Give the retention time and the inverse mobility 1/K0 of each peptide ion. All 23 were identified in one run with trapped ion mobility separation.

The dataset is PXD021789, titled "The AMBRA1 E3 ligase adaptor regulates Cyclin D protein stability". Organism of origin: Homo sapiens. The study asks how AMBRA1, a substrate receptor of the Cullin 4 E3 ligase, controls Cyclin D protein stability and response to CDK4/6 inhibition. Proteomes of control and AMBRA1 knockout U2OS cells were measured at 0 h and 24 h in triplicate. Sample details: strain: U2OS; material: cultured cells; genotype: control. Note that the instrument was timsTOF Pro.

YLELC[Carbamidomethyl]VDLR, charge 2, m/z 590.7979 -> 1/K0 0.922, RT 23.2 min
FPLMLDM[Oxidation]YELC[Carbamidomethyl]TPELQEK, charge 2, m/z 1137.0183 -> 1/K0 1.262, RT 30.8 min
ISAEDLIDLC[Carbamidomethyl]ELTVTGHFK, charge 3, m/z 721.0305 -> 1/K0 0.888, RT 34.2 min
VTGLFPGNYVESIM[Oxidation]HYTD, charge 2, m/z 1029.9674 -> 1/K0 1.195, RT 28.3 min
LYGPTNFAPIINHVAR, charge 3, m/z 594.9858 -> 1/K0 0.897, RT 24.6 min
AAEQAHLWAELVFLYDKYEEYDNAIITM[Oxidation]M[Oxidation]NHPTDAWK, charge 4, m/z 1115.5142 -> 1/K0 1.152, RT 39.3 min
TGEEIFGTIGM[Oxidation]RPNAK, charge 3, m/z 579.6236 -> 1/K0 0.855, RT 16.9 min
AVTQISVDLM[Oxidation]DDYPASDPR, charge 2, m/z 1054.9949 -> 1/K0 1.189, RT 21.6 min
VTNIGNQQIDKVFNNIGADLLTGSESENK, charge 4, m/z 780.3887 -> 1/K0 1.007, RT 37.3 min
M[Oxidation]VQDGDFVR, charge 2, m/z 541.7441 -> 1/K0 0.868, RT 9.5 min
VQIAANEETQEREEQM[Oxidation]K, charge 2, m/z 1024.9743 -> 1/K0 1.224, RT 7.9 min
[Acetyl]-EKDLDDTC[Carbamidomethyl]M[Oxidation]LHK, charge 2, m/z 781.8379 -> 1/K0 1.040, RT 7.8 min
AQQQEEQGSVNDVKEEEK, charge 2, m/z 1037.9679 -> 1/K0 1.145, RT 5.9 min
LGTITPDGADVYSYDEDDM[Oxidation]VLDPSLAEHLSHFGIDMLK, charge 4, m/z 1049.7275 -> 1/K0 1.055, RT 35.4 min
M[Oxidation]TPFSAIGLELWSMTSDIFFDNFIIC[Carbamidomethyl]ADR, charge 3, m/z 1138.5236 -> 1/K0 1.146, RT 47.1 min
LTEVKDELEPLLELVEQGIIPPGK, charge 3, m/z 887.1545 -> 1/K0 0.989, RT 40.3 min
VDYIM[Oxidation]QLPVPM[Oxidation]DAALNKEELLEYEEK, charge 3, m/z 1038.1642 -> 1/K0 1.089, RT 27.5 min
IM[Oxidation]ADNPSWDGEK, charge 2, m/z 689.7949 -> 1/K0 0.961, RT 11.0 min
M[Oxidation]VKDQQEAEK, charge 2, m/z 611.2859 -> 1/K0 0.948, RT 19.3 min
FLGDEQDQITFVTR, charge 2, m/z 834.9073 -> 1/K0 1.074, RT 22.7 min
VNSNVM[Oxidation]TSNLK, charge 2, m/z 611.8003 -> 1/K0 0.953, RT 0.5 min
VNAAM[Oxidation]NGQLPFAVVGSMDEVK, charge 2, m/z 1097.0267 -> 1/K0 1.261, RT 26.9 min
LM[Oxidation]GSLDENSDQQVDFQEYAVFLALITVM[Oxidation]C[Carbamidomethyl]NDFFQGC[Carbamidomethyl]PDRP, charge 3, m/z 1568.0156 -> 1/K0 1.263, RT 46.8 min